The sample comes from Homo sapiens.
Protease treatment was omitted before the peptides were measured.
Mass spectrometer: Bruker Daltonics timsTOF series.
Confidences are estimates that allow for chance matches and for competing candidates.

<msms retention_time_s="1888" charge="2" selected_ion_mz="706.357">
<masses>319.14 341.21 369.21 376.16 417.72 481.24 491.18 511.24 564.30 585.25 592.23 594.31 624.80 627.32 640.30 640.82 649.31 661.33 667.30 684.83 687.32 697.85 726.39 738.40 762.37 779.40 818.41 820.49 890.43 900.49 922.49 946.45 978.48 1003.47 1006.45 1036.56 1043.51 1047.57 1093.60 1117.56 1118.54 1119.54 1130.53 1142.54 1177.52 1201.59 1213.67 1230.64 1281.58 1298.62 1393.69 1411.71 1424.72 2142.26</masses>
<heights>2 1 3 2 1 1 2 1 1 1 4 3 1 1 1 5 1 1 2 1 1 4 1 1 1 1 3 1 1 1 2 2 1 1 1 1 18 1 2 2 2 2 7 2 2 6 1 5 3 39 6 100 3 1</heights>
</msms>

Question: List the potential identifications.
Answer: IPASPQLLTDGHY [0.99]

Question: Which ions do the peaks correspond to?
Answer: {"y2": 319.14, "a4": 341.21, "b4": 369.21, "y3": 376.16, "int(PASPQ)": 481.24, "y4": 491.18, "y5": 592.23, "b6": 594.31, "y12-H2O²⁺": 640.82, "y6-H2O": 687.32, "parent-NH3²⁺": 697.85, "y7": 818.41, "b8": 820.49, "y8": 946.45, "b10": 1036.56, "y9": 1043.51, "b11": 1093.60, "y10": 1130.53, "y11": 1201.59, "b12": 1230.64, "y12-NH3": 1281.58, "y12": 1298.62, "parent": 1411.71}

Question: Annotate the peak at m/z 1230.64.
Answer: m/z 1230.64 = b12; the first 12 residues (IPASPQLLTDGH), charge 1+.

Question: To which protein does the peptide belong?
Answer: Uroplakin-3b (UPK3B, Q9BT76), residues 147 to 159 (other genes whose proteins hold it: 1).

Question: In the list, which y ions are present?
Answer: y2, y3, y4, y5, y7, y8, y9, y10, y11 and y12.